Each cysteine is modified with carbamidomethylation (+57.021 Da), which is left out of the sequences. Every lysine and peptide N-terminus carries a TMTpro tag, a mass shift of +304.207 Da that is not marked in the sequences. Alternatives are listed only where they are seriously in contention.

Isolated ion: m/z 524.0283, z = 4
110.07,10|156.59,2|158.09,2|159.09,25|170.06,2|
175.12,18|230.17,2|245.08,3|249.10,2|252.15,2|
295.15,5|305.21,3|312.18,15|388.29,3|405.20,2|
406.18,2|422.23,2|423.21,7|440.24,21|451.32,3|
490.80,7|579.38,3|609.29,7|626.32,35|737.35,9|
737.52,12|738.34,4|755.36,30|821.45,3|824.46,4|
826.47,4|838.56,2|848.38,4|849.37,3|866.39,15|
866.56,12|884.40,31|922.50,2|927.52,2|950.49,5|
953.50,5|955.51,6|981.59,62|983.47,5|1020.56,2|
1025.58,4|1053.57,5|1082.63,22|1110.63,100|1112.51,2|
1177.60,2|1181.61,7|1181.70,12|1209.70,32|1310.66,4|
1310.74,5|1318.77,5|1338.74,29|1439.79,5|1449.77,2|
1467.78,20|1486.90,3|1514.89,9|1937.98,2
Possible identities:
  KEDEVEEWQHR (99%)
Modifications: only the fixed ones; Formula: C79[13C]14H143N21[15N]4O29; Intensity explained: 84%; Bond coverage: 10 of 10
Peak labels: y1+ 175.12 | y2+ 312.18 | y2++ 156.59 | y3+ 440.24 | y4+ 626.32 | y5+ 755.36 | y6+ 884.40 | y7+ 983.47 | y8+ 1112.51 | b1+ 737.52 | b2+ 866.56 | b3+ 981.59 | b4+ 1110.63 | b5+ 1209.70 | b6+ 1338.74 | b7+ 1467.78 | y1-NH3+ 158.09 | y2-NH3+ 295.15 | y3-H2O+ 422.23 | y3-NH3+ 423.21 | y4-NH3+ 609.29 | y5-H2O+ 737.35 | y5-NH3+ 738.34 | y6-H2O+ 866.39 | b7-H2O+ 1449.77 | a2+ 838.56 | a4+ 1082.63 | a5+ 1181.70 | a6+ 1310.74 | a7+ 1439.79 | ED internal 245.08 | immonium H 110.07 | immonium W 159.09 | tag ion 305.21

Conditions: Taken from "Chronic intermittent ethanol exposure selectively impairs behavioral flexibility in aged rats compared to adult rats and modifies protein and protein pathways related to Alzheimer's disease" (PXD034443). The sample was obtained from Rattus norvegicus. Recorded for this sample: material: hippocampus; time: young adult (8 weeks old at start); tmt mix: ethanol gavage and water gavage rats; fraction: 14. Protein digestion was performed with trypsin. Tandem mass spectra were obtained on Q Exactive HF.